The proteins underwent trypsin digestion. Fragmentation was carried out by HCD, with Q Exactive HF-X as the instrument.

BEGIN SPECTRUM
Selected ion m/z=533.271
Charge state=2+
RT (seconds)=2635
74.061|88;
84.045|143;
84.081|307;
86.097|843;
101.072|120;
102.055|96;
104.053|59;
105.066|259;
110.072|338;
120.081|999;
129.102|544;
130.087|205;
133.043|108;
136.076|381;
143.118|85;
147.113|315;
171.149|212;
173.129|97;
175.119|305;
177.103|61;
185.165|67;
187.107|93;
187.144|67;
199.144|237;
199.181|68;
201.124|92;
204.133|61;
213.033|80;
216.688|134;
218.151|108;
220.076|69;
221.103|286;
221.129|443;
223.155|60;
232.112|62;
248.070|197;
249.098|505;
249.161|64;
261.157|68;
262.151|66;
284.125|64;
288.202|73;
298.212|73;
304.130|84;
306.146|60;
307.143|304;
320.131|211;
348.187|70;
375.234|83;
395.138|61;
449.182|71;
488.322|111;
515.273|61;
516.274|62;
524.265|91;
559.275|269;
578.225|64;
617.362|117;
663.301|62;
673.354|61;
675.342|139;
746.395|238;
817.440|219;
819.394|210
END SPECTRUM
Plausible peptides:
* [-17.0265]-QHAEELLSR, confident, 99%
Modifications: cyclisation to pyroglutamate on the N-terminus | Molecular formula: C45H72N14O16 | Calculated mass: 1064.5251 Da | Bond coverage: 7 of 8 | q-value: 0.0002 | Residues whose order the peaks leave open: Q1-H2
Labelled peaks: y1 +R at 175.119, y2 +S at 262.151, y3 +L at 375.234, y4 +L at 488.322, y5 +E at 617.362, y7 +AE at 817.440, b2 +[-17.0265]-QH at 249.098, b3 +A at 320.131, b4 +E at 449.182, b5 +E at 578.225, a1 at 84.045, a2 at 221.103, precursor-H2O 2+ at 524.265, L/I immonium at 86.097, Q immonium at 101.072, E immonium at 102.055, H immonium at 110.072